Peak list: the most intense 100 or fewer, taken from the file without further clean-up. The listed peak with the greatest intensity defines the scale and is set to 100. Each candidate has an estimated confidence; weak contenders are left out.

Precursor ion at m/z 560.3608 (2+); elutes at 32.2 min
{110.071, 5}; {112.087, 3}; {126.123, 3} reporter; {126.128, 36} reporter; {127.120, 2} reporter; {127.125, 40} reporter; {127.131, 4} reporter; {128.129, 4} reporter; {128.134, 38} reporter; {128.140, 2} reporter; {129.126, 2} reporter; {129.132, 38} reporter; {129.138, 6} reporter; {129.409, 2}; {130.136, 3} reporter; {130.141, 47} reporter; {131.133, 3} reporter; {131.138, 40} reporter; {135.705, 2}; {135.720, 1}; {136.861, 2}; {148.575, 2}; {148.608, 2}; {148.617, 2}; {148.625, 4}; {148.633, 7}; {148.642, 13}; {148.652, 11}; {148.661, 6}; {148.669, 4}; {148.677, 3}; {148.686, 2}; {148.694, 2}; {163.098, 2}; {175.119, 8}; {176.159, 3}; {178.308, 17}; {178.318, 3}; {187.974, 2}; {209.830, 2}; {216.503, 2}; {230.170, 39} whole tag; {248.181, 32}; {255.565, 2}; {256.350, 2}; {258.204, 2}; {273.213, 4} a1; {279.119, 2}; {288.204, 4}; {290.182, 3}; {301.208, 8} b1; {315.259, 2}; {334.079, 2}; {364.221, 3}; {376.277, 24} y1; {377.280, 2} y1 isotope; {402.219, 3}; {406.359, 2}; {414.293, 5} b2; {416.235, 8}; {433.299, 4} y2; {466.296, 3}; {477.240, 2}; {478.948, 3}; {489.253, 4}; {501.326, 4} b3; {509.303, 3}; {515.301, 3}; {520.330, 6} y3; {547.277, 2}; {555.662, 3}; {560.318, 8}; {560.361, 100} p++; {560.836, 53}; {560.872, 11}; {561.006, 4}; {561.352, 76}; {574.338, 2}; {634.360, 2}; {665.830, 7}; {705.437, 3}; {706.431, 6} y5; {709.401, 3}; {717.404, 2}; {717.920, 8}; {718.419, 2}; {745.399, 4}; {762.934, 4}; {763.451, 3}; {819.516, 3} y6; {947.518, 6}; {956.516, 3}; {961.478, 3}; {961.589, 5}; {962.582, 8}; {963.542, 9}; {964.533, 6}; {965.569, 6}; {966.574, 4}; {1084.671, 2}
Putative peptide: (tmt)-ALSVSGK(tmt)
ID confidence: confident, 98%
Modified residues: a TMT 6/10/11-plex tag on the N-terminus and a TMT 6/10/11-plex tag on K7 | Calculated monoisotopic mass: 1118.7065 Da | Precursor error: +0.5 ppm | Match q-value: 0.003 | Measured neutral mass: 1118.707 Da

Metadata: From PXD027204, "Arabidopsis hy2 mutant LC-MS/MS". Species: Arabidopsis thaliana. Conditions of this sample: strain: Col-4; material: seedlings; genotype: wild type; medium: half-strength Murashige and Skoog, 1% sucrose, agar; fraction: 5. Digestion was done with trypsin. How were the spectra acquired? On Orbitrap Fusion Lumos, using HCD.